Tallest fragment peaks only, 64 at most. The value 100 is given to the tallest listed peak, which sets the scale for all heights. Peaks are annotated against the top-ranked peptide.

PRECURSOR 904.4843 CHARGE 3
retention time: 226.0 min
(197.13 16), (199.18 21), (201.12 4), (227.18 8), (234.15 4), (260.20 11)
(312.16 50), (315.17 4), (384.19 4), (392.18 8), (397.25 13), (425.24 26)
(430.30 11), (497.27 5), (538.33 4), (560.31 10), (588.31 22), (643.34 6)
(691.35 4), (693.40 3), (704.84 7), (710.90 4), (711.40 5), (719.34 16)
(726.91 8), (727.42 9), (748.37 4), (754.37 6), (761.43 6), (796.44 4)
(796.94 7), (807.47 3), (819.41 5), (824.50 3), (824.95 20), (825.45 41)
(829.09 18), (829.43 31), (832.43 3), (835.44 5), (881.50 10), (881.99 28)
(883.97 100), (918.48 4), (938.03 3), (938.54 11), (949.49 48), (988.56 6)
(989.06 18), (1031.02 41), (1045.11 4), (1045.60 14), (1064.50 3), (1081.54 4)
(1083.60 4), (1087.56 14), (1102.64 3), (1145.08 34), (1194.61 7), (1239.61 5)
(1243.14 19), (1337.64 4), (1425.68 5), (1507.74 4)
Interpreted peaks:
internal PV 197.13
a2 199.18
b2 227.18
y2 260.20
internal PVD 312.16
internal DLY 392.18
internal IPVD 425.24
y4 430.30
b5 538.33
internal PVDLY 588.31
internal PVDLYM 719.34
y13++ 726.91
y13++ isotope 727.42
y22+++ 829.09
y22+++ isotope 829.43
y15++ 835.44
y16++ 883.97
y17++ 949.49
y18++ 1031.02
y19++ 1087.56
y20++ 1145.08
y21++ 1194.61
y22++ 1243.14
Top candidate: LIPVDLYMPGC(cam)PPRPEAIFDAVIK [firm, 99%]
Mods: carbamidomethylation on C11 | Monoisotopic mass: 2710.4227 Da | Mass error: +3.1 ppm | Cleavages seen: 11 of 23 | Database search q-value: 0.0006 | Order taken from the database: G10-C11, P12-D20, A21-V22, I23-K24

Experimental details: Sample details: organism: Synechococcus; treatment: cyanophage infection. The protease used was trypsin. Instrument: Q Exactive, HCD.